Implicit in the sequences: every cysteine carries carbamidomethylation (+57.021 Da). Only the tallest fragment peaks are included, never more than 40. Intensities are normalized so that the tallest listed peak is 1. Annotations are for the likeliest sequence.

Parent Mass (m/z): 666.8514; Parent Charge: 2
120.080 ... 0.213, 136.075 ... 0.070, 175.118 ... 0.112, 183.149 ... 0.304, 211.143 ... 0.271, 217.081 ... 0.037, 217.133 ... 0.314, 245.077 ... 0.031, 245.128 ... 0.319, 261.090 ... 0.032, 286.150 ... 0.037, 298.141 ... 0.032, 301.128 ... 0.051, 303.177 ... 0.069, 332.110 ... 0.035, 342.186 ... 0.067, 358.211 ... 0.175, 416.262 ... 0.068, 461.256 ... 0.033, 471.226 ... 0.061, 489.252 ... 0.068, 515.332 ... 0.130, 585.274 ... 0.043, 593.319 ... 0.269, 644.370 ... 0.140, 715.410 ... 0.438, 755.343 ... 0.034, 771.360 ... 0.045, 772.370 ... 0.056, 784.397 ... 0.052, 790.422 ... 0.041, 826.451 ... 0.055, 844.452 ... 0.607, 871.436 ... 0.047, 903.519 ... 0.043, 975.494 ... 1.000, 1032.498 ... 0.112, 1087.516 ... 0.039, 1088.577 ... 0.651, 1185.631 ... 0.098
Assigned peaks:
y1	175.118
y2	303.177
y3	416.262
y4	515.332
y5	644.370
y6	715.410
y7	844.452
y8	975.494
y9	1088.577
y10	1185.631
y10(2+)	593.319
b2	245.128
b3	358.211
b4	489.252
y2-17	286.150
a2	217.133
a4	461.256
int(PL-28)	183.149
int(PL)	211.143
int(ME)	261.090
int(PLM)	342.186
int(PLME)	471.226
F immonium	120.080
Ranking:
* FPLMEAEVLQR (firm)
PTMs: none; Formula: C60H97N15O17S; Share of listed intensity explained: 87%; Backbone bonds with an ion: 10 of 10; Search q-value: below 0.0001; Protein: Kelch-like protein 22 (KLHL22, Q53GT1); Protein positions: 246-256; Species: Homo sapiens; Residues whose order the peaks leave open: none

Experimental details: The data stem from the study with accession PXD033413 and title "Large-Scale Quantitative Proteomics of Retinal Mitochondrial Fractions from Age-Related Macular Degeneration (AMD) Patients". The sample was prepared from Homo sapiens. Sample conditions: material: retinal pigment epithelium, organelle-enriched fraction; clinical group: no AMD (Minnesota Grading System stage 1). Protease used: trypsin. The instrument used was Orbitrap Fusion Lumos.